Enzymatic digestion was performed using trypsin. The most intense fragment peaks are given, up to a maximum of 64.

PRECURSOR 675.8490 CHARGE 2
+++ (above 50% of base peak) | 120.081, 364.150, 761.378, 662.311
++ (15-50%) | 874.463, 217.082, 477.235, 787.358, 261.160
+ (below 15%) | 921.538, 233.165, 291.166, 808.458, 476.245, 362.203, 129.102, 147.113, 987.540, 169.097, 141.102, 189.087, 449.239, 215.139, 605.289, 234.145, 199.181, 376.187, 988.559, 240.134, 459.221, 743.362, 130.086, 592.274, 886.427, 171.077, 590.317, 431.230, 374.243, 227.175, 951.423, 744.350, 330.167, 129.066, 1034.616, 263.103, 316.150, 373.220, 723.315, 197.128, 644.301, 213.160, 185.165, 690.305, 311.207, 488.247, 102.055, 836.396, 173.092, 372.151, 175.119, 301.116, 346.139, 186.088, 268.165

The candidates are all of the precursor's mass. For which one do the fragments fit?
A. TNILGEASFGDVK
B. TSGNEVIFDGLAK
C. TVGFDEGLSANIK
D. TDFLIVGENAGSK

Answer D: TDFLIVGENAGSK.

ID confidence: 99%
Marked peaks:
immonium E	102.06
immonium F	120.08
int AG	129.07
y1-18	129.10
y1-17	130.09
y1	147.11
int IV-28	185.17
int NA	186.09
a2	189.09
int LI-28	199.18
int IV	213.16
b2	217.08
int LI	227.18
int FL-28	233.17
y2	234.15
int FL	261.16
int DF	263.10
y3	291.17
int GEN	301.12
b3-18	346.14
y4	362.20
b3	364.15
int GENA	372.15
int FLI	374.24
int DFL	376.19
a4	449.24
b4-18	459.22
y5	476.25
b4	477.24
b5	590.32
y6	605.29
y7-18	644.30
y7	662.31
y8-18	743.36
y8-17	744.35
y8	761.38
y9	874.46
y10	987.54